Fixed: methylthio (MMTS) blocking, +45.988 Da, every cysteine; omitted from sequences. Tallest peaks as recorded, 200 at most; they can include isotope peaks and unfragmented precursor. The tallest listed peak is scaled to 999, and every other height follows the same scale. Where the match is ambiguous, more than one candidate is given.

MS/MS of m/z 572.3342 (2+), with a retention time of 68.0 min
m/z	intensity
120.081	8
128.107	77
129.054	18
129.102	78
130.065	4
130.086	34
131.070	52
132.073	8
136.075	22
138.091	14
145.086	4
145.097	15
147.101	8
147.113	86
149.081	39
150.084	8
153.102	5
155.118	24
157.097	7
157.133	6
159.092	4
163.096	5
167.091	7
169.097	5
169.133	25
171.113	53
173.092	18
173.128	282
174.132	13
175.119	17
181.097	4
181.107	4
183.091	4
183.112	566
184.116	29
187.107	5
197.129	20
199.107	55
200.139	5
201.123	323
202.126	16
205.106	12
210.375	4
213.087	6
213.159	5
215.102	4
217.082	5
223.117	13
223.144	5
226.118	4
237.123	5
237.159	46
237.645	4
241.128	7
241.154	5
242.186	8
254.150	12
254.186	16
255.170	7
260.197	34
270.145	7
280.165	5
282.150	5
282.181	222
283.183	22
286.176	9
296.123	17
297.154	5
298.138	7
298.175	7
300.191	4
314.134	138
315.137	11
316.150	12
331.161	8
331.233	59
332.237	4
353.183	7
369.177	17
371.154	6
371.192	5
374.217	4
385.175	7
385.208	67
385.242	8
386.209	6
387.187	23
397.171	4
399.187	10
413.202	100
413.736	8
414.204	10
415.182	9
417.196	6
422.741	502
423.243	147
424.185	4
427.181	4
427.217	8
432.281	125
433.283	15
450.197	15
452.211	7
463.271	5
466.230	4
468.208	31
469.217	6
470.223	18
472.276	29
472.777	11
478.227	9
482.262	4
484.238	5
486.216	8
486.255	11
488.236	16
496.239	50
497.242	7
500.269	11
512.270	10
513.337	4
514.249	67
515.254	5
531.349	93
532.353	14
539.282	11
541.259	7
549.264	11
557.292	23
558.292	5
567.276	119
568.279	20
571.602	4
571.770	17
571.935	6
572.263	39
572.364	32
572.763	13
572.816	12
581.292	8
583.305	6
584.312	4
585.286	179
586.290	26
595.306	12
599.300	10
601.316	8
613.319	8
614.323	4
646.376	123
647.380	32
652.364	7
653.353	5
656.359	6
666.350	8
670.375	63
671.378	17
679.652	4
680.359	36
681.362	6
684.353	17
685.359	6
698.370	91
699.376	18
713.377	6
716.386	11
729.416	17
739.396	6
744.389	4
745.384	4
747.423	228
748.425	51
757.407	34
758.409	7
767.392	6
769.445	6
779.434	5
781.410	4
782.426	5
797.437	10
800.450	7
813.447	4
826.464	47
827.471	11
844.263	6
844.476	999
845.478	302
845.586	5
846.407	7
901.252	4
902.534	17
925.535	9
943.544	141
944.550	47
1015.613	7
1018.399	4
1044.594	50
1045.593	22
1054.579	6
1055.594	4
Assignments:
- 147.113: y1+ +K
- 260.197: y2+ +L
- 331.233: y3+ +A
- 432.281: y4+ +T
- 531.349: y5+ +V
- 646.376: y6+ +D
- 747.423: y7+ +T
- 374.217: y7++
- 844.476: y8+ +P
- 422.741: y8++
- 943.544: y9+ +V
- 472.276: y9++
- 1044.594: y10+ +T
- 201.123: b2+ +VT
- 300.191: b3+ +V
- 613.319: b6+ +PTD
- 129.102: y1-H2O+
- 130.086: y1-NH3+
- 242.186: y2-H2O+
- 513.337: y5-H2O+
- 729.416: y7-H2O+
- 826.464: y8-H2O+
- 413.736: y8-H2O++
- 925.535: y9-H2O+
- 463.271: y9-H2O++
- 183.112: b2-H2O+
- 282.181: b3-H2O+
- 595.306: b6-H2O+
- 173.128: a2+
- 145.097: internal TA-CO
- 169.133: internal VP-CO
- 171.113: internal PT-CO
- 173.092: internal TA
- 181.097: internal PT-H2O
- 187.107: internal DV-CO
- 197.129: internal VP
- 199.107: internal PT
- 215.102: internal DV
- 217.082: internal TD
- 280.165: internal TVP-H2O
- 286.176: internal TAL
- 296.123: internal PTD-H2O
- 298.138: internal TDV-H2O
- 298.175: internal TVP
- 314.134: internal PTD
- 316.150: internal TDV
- 385.242: internal VTAL
- 387.187: internal DVTA
- 413.202: internal VPTD
- 417.196: internal TDVT
- 514.249: internal PTDVT
- 585.286: internal PTDVTA
- 174.132: a2+ isotope
- 184.116: b2-H2O+ isotope
- 202.126: b2+ isotope
- 283.183: b3-H2O+ isotope
- 315.137: internal PTD isotope
- 332.237: y3+ isotope
- 414.204: internal VPTD isotope
- 423.243: y8++ isotope
- 433.283: y4+ isotope
- 472.777: y9++ isotope
- 515.254: internal PTDVT isotope
- 532.353: y5+ isotope
- 586.290: internal PTDVTA isotope
- 614.323: b6+ isotope
- 647.380: y6+ isotope
- 748.425: y7+ isotope
- 827.471: y8-H2O+ isotope
- 845.478: y8+ isotope
- 944.550: y9+ isotope
- 1045.593: y10+ isotope
Interpretation: VTVPTDVTALK, probability 99%
Modifications: none
Molecular formula: C51H90N12O17
Mass error: -0.7 ppm
Backbone bonds with an ion: 10 of 10

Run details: The sample originates from Marchantia polymorpha. Protease for the digest: trypsin. Instrument and fragmentation method: Orbitrap Exploris 480, HCD.